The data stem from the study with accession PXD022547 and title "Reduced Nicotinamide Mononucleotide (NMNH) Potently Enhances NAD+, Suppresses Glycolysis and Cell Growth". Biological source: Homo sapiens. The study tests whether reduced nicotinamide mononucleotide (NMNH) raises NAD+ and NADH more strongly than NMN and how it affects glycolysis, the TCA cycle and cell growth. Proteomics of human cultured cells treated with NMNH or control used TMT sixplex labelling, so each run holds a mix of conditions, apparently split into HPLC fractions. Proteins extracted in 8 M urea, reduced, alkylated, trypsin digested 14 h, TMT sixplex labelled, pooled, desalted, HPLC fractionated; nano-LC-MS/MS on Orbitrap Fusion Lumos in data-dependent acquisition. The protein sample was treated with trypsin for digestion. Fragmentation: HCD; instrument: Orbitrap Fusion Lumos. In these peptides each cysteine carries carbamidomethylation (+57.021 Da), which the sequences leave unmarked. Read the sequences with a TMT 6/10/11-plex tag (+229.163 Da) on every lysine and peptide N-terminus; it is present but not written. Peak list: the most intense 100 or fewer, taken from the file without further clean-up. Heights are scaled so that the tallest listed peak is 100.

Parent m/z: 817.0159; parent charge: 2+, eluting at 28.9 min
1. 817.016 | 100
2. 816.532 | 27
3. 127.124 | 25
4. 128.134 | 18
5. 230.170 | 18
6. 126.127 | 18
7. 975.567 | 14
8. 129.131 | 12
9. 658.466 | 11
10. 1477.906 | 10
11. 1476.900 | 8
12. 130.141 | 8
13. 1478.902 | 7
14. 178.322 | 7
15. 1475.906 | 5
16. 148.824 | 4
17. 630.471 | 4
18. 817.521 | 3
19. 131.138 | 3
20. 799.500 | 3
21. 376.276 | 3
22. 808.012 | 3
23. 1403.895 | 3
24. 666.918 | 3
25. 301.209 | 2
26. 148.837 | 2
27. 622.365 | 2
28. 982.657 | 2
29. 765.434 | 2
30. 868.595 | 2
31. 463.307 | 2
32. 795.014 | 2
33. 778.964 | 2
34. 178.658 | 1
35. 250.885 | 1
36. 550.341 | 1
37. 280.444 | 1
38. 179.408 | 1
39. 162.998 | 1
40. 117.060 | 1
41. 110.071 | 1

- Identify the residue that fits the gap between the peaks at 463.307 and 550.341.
  The gap is 87.034, which matches serine (S), residue mass 87.032.

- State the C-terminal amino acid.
  Lysine, i.e. K.

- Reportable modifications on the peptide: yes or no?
  No reportable modification.

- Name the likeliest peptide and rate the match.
  AKPLNTSSK 99%

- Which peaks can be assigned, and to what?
  - reporter, 126.127
- reporter, 127.124
- reporter, 128.134
- reporter, 129.131
- reporter, 130.141
- reporter, 131.138
- whole tag, 230.170
- b1, 301.209
- y1, 376.276
- y2, 463.307
- y3, 550.341
- a2, 630.471
- b2, 658.466
- y8(2+), 666.918
- y5, 765.434
- parent-H2O(2+), 808.012
- parent(2+), 817.016
- parent(2+) M+1, 817.521
- b4, 868.595
- y7, 975.567
- b5, 982.657